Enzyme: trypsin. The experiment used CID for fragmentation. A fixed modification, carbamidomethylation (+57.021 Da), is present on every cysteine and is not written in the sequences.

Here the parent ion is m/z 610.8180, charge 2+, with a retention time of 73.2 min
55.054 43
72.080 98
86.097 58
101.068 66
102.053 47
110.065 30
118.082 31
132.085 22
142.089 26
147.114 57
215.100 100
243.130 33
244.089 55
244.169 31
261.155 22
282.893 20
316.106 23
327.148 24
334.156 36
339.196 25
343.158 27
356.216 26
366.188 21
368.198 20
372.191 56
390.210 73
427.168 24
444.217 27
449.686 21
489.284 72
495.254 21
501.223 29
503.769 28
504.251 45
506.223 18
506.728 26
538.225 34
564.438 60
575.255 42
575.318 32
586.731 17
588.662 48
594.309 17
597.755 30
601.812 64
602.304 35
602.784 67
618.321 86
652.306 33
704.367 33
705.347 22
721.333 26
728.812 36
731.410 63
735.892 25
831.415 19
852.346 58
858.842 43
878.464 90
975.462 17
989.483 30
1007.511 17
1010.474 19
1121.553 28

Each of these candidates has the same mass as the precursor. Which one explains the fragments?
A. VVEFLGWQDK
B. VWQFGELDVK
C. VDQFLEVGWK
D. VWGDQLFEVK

C fits best.

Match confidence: 0.99
Peak annotations: 72.080 = immonium V | 86.097 = immonium L/I | 102.053 = immonium E | 147.114 = y1+ | 215.100 = b2+ | 343.158 = b3+ | 390.210 = y3+ | 489.284 = y4+ | 495.254 = y8-NH3++ | 503.769 = y8++ | 601.812 = precursor-H2O++ | 602.304 = precursor-NH3++ | 618.321 = y5+ | 731.410 = y6+ | 831.415 = b7+ | 878.464 = y7+ | 989.483 = y8-NH3+ | 1121.553 = y9+